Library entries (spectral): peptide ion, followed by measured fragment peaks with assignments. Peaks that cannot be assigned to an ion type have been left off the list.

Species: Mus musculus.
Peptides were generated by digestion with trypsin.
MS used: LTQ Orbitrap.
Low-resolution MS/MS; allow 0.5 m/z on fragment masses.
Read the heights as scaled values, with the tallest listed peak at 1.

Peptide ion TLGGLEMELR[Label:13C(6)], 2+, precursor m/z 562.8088
187.24/0.12 = a2+
215.09/0.10 = b2+
294.25/0.05 = y2+
414.20/0.02 = a5+
423.27/0.05 = y3+
424.29/0.05 = b5-H2O+
442.13/0.08 = b5+
455.73/0.04 = y8++
512.33/0.03 = y9++
683.29/0.26 = y5+
796.41/0.04 = y6+
831.32/0.03 = b8+
853.36/0.07 = y7+
910.39/1.00 = y8+
911.54/0.03 = y8+ 13C
How sure: almost certain, 99%

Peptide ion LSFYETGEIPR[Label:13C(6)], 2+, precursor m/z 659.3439
278.30/1.00 = y2+
348.29/0.16 = b3+
391.15/0.46 = y3+
511.10/0.11 = b4+
520.40/0.12 = y4+
559.27/0.68 = y9++
577.33/0.58 = y5+
640.29/0.61 = b5+
650.46/0.93 = prec-H2O++
678.47/0.66 = y6+
723.32/0.11 = b6-H2O+
807.46/0.67 = y7+
909.39/0.44 = b8-H2O+
927.34/0.27 = b8+
970.42/0.42 = y8+
1022.46/0.51 = b9-H2O+
1023.32/0.10 = b9-H2O+ 13C
1040.28/0.83 = b9+
1117.41/0.45 = y9+
How sure: almost certain, 99%

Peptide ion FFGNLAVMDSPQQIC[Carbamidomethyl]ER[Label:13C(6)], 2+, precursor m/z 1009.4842
310.18/0.02 = y2+
466.07/0.04 = b4+
470.24/0.37 = y3+
471.23/0.02 = y3+ 13C
562.30/0.02 = b5-NH3+
579.27/0.07 = b5+
583.29/0.11 = y4+
584.27/0.02 = y4+ 13C
632.39/0.04 = b6-H2O+
633.22/0.15 = b6-NH3+
634.14/0.02 = b6-NH3+ 13C
650.34/0.05 = b6+
711.32/0.09 = y5+
732.18/0.42 = b7-NH3+
733.31/0.06 = b7-NH3+ 13C
749.39/0.09 = b7+
839.38/0.02 = y6+
880.33/0.09 = b8+
936.39/0.49 = y7+
937.44/0.12 = y7+ 13C
977.49/0.04 = b9-H2O+
978.45/0.11 = b9-NH3+
979.28/0.04 = b9-NH3+ 13C
995.31/0.19 = b9+
996.43/0.08 = b9+ 13C
1023.44/0.15 = y8+
1024.41/0.03 = y8+ 13C
1065.39/0.07 = b10-NH3+
1066.38/0.02 = b10-NH3+ 13C
1082.30/0.12 = b10+
1083.28/0.04 = b10+ 13C
1138.43/0.57 = y9+
1139.52/0.17 = y9+ 13C
1269.56/1.00 = y10+
1270.57/0.38 = y10+ 13C
1368.62/0.31 = y11+
1369.64/0.20 = y11+ 13C
1418.67/0.02 = b13-NH3+
1419.55/0.02 = b13-NH3+ 13C
1439.61/0.29 = y12+
1440.69/0.16 = y12+ 13C
1531.52/0.09 = b14-NH3+
1532.50/0.05 = b14-NH3+ 13C
1552.74/0.07 = y13+
1553.59/0.03 = y13+ 13C
1708.71/0.03 = b15+
1709.72/0.02 = b15+ 13C
1837.82/0.05 = b16+
How sure: almost certain, 99%